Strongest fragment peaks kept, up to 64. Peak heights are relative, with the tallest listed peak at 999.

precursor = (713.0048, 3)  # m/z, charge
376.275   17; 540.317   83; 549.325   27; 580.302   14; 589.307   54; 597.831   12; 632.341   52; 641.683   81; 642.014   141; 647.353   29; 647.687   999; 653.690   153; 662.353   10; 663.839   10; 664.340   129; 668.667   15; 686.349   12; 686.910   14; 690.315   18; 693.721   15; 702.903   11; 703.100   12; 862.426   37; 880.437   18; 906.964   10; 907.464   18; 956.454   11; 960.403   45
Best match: (+229.16)-RYS(+79.97)EDS(+79.97)RINNHK(+229.16)
Confidence: 0.90
Mods: a TMT 6/10/11-plex tag on the N-terminus, phosphorylation on S3, phosphorylation on S6 and a TMT 6/10/11-plex tag on K12 | Share of listed intensity explained: 15% | Bond coverage: 3 of 11 | Protein's organism: Plasmodium falciparum | Neutral mass: 2135.993 Da
Interpreted peaks: y1 at 376.275, y7++ at 589.307, b2 at 549.325, b5 at 960.403, y7-H3PO4++ at 540.317, y7-H2O++ at 580.302, y8-H3PO4++ at 597.831, y9-H3PO4++ at 662.353, b5-H3PO4 at 862.426

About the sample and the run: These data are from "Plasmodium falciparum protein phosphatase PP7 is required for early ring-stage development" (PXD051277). organism=Plasmodium falciparum 3D7. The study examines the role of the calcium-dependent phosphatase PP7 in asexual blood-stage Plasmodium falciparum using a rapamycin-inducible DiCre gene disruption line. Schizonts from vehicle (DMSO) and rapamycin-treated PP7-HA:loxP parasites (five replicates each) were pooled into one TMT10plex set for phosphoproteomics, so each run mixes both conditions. Sample conditions: strain: 3D7 DiCre PP7-HA:loxP; material: schizonts (saponin-lysed parasite pellet); medium: RPMI 1640 with Albumax II in human erythrocytes; extract: SMOAC phosphopeptide enrichment, basic reversed-phase fractionation; tmt channels: vehicle (DMSO) vs rapamycin-induced PP7 disruption, 5 each; fraction: fraction 4. Cleavage enzyme: trypsin. Mass spectrometer Orbitrap Eclipse, fragmentation CID.